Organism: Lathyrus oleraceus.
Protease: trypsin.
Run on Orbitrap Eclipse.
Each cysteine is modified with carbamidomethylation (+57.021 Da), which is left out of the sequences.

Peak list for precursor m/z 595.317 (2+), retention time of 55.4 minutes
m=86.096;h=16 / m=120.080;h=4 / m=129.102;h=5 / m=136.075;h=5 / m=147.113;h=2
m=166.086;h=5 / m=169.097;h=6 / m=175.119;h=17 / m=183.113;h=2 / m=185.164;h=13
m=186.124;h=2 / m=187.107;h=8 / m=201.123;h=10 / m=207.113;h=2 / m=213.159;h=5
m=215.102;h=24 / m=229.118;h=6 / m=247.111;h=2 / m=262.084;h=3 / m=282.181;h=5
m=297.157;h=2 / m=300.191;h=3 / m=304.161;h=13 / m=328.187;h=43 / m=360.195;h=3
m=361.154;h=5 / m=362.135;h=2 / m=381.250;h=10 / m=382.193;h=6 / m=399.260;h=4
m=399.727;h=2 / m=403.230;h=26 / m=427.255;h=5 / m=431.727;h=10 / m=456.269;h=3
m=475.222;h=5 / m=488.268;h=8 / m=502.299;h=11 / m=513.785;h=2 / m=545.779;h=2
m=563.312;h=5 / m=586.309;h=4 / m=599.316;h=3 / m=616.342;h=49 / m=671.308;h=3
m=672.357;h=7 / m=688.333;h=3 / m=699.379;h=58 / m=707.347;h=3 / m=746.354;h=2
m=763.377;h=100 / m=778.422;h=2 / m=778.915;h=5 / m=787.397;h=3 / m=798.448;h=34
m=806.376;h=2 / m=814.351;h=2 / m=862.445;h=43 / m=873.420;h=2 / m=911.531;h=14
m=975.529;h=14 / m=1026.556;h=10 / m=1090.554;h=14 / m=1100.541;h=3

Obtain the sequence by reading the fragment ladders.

The precursor at m/z 595.317, charge 2+, has a neutral mass of 1188.619 Da.

Here is the y series, read from the C-terminus and starting from water plus a proton (19.018):
y1 175.119: +156.101 = R
y2 304.161: +129.042 = E
y3 403.230: +99.069 = V
y4 502.299: +99.069 = V
y5 616.342: +114.043 = N
y6 763.377: +147.035 = M(+15.99)
y7 862.445: +99.068 = V
y8 975.529: +113.084 = L/I
y9 1090.554: +115.025 = D
Intact peptide (MH+) less the final y ion: 99.07 = V

b series, N-terminal residue first, counted from a proton (1.007):
b2 215.102: +214.095 = a gap that may be D + V (this step gives no order)
b3 328.187: +113.085 = L/I
b4 427.255: +99.068 = V
b6 688.333: +261.078 = a gap that may be C(+57.02) + T, or M(+15.99) + N (this step gives no order)
b7 787.397: +99.064 = V
Last b ion to MH+ minus water: 384.22 = a gap of unknown composition

The peptide that matches is VDLVM[Oxidation]NVVER, with a calculated mass of 1188.617 Da. The ladders do not distinguish L from I.

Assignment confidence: high
Marked peaks: 86.10 [imm(L/I)], 175.12 [y1], 185.16 [internal LV-CO], 187.11 [a2], 201.12 [internal DL-CO], 213.16 [internal LV], 215.10 [b2], 229.12 [internal DL], 247.11 [internal VM[Oxidation]], 262.08 [internal M[Oxidation]N], 300.19 [a3], 304.16 [y2], 328.19 [b3], 360.20 [internal LVM[Oxidation]], 361.15 [internal VM[Oxidation]N], 382.19 [y6++], 399.26 [a4], 399.73 [y7-CH4SO++], 403.23 [y3], 427.26 [b4], 431.73 [y7++], 456.27 [y8-CH4SO++], 475.22 [internal DLVM[Oxidation]], 488.27 [y8++], 502.30 [y4], 513.79 [y9-CH4SO++], 545.78 [y9++], 563.31 [precursor-CH4SO++], 586.31 [precursor-H2O++], 599.32 [y5-NH3], 616.34 [y5], 671.31 [b6-NH3], 688.33 [b6], 699.38 [y6-CH4SO], 746.35 [y6-NH3], 763.38 [y6], 787.40 [b7], 798.45 [y7-CH4SO], 862.45 [y7], 911.53 [y8-CH4SO], 975.53 [y8], 1026.56 [y9-CH4SO], 1090.55 [y9]